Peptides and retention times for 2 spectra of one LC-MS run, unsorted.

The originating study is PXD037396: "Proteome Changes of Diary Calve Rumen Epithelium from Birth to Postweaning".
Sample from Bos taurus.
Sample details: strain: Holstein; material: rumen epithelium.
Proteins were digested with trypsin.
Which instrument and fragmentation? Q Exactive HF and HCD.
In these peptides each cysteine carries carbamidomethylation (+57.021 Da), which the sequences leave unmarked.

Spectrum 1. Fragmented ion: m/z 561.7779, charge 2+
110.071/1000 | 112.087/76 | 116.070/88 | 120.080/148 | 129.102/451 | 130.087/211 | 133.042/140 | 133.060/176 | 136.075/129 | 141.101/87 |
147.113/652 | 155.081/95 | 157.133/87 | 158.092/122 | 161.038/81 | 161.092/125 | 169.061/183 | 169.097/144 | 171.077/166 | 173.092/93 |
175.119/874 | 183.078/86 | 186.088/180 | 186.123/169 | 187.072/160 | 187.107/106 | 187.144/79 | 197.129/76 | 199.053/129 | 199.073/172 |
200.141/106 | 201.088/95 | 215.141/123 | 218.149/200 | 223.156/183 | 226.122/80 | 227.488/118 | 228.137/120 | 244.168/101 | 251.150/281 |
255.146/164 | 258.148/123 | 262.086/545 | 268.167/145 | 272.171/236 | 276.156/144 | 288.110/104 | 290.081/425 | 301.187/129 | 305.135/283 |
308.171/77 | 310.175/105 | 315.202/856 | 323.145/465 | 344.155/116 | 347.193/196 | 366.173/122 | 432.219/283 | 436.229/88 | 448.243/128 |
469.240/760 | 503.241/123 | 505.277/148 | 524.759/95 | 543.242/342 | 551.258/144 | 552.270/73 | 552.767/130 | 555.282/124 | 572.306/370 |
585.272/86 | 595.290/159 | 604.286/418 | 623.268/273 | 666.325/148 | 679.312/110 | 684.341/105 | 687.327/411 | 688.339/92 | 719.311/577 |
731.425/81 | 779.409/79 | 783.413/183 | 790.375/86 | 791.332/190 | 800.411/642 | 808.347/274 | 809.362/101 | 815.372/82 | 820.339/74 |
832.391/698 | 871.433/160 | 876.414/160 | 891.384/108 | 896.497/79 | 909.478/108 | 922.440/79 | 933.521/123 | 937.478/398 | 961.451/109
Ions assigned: 110.07 is imm. H | 129.10 is y1-H2O | 130.09 is y1-NH3 | 147.11 is y1 | 158.09 is a2 | 169.06 is b2-NH3 | 186.09 is b2 | 200.14 is y2-H2O | 218.15 is y2 | 305.14 is b3-H2O | 315.20 is y3 | 323.15 is b3 | 436.23 is b4 | 469.24 is y8^2 | 524.76 is y9-NH3^2 | 551.26 is b5 | 552.77 is prec-H2O^2 | 555.28 is y5-NH3 | 572.31 is y5 | 679.31 is b6 | 687.33 is y6 | 791.33 is b7-NH3 | 800.41 is y7 | 808.35 is b7 | 937.48 is y8
ID: GQHLDQEPAK
Certainty: near certain, 99%
tR = 13.5 min

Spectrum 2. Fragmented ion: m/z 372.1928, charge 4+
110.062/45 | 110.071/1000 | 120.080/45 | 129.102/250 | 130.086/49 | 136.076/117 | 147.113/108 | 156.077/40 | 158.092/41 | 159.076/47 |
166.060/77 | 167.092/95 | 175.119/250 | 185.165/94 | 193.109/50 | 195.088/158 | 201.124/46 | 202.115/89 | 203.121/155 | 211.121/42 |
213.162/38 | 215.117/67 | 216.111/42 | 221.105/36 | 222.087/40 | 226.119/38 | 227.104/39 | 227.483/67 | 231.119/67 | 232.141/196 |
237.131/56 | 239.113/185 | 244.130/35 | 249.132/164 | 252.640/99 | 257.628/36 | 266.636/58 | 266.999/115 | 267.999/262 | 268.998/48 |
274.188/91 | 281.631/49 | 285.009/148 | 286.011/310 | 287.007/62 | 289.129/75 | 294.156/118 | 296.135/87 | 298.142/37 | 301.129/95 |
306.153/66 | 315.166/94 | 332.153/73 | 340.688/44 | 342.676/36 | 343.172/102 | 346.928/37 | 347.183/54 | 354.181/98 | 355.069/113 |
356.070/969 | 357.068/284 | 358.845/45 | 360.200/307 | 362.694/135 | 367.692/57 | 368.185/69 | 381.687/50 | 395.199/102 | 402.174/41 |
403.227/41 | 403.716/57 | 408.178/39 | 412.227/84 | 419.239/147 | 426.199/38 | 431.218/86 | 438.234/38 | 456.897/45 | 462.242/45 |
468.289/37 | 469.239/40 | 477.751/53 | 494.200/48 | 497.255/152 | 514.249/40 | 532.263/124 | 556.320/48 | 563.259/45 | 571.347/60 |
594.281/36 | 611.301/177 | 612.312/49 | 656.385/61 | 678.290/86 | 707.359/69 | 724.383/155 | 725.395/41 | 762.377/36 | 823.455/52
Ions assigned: 110.07 is imm. H | 158.09 is y1-NH3 | 167.09 is int(HG-CO) | 175.12 is y1 | 185.17 is int(VL-CO) | 195.09 is int(HG) | 211.12 is a2 | 213.16 is int(VL) | 215.12 is y2-NH3 | 221.11 is b2-H2O | 232.14 is y2 | 239.11 is b2 | 249.13 is y4^2 | 257.63 is b5-H2O^2 | 266.64 is b5^2 | 294.16 is int(HGV) | 296.14 is b3 | 306.15 is y5^2 | 332.15 is b6^2 | 343.17 is y3-NH3 | 346.93 is y12^4 | 354.18 is y6-NH3^2 | 360.20 is y3 | 362.69 is y6^2 | 367.69 is prec-H2O^4 | 381.69 is b7^2 | 395.20 is b4 | 403.72 is y7-NH3^2 | 412.23 is y7^2 | 431.22 is int(HGVH) | 438.23 is b8^2 | 462.24 is y12^3 | 469.24 is y8-NH3^2 | 477.75 is y8^2 | 497.26 is y4 | 514.25 is b5-H2O | 532.26 is b5 | 594.28 is y5-NH3 | 611.30 is y5 | 707.36 is y6-NH3 | 724.38 is y6 | 762.38 is b7 | 823.46 is y7
ID: THGVHMVLNHQGR
Certainty: near certain, 99%
tR = 8.7 min